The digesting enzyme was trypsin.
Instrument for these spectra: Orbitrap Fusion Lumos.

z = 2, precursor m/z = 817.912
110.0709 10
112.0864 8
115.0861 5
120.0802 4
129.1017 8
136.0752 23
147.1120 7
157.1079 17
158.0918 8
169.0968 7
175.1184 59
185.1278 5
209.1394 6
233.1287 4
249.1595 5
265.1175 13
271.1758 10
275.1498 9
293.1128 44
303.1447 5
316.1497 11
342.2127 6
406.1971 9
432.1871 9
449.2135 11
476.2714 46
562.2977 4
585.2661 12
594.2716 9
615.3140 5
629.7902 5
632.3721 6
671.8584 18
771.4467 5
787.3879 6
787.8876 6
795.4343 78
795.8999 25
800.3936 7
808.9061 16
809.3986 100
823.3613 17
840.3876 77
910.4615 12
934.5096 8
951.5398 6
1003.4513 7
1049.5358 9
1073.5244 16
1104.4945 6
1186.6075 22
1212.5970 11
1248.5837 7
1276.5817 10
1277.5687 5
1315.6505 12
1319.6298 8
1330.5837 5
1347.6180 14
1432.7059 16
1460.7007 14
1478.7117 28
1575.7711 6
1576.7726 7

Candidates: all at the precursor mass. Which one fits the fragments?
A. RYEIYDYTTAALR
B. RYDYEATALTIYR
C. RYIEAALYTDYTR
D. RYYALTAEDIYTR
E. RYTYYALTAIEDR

Option A, RYEIYDYTTAALR.

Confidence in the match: high, 99%
What each peak is: y_1 = 175.1184 | y_6 = 632.3721 | y_7 = 795.4343 | y_8 = 910.4615 | y_9 = 1073.5244 | y_10 = 1186.6075 | y_11 = 1315.6505 | y_12 = 1478.7117 | b_3 = 449.2135 | b_4 = 562.2977 | b_6 = 840.3876 | b_7 = 1003.4513 | b_8 = 1104.4945 | b_10 = 1276.5817 | b_11 = 1347.6180 | b_12 = 1460.7007 | y_1-H2O = 157.1079 | y_1-NH3 = 158.0918 | y_2-NH3 = 271.1758 | y_3-NH3 = 342.2127 | b_2-NH3 = 303.1447 | b_3-NH3 = 432.1871 | b_6-NH3 = 823.3613 | b_9-H2O^2 = 594.2716 | b_10-H2O^2 = 629.7902 | b_11-NH3 = 1330.5837 | a_10 = 1248.5837 | a_11 = 1319.6298 | a_12 = 1432.7059 | precursor-H2O^2 = 808.9061 | precursor-NH3^2 = 809.3986 | AL internal = 185.1278 | YT internal = 265.1175 | YE internal = 293.1128 | YEI internal = 406.1971 | immonium R-NH3 = 112.0864 | immonium Y = 136.0752